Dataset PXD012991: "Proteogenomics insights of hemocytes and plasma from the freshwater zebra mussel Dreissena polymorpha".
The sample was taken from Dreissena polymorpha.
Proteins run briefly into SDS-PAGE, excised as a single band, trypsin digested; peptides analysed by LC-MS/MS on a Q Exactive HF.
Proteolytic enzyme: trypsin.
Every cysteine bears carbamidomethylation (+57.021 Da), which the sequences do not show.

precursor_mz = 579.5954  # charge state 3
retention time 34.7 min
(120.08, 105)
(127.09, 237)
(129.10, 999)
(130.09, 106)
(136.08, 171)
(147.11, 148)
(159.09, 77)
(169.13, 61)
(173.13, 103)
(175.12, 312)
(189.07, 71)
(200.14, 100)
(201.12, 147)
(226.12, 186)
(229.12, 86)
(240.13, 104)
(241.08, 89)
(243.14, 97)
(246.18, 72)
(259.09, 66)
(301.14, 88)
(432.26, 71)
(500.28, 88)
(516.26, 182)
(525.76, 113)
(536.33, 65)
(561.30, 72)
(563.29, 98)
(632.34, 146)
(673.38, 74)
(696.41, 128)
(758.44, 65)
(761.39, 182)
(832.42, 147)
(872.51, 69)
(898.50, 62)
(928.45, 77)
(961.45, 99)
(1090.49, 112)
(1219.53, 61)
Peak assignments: y1 at 175.12, b2 at 189.07, y3 at 432.26, y4 at 561.30, y5 at 632.34, y6 at 761.39, y7 at 832.42, y8 at 961.45, y9 at 1090.49, y10 at 1219.53
Candidate peptides:
- MGTVEEEEAEAEKER 99%
Modifications: none
Molecular formula: C69H113N19O31S
Precursor mass error: +4.2 ppm
Backbone bonds with an ion: 10 of 14
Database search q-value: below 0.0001
From protein: Peptidase S1 domain-containing protein (DPMN_149688, A0A9D4FGA7)
Taxon: Dreissena polymorpha
Neutral mass: 1735.764 Da
Order not fixed by the main ion series: M1-G2, T3-E5, K13-E14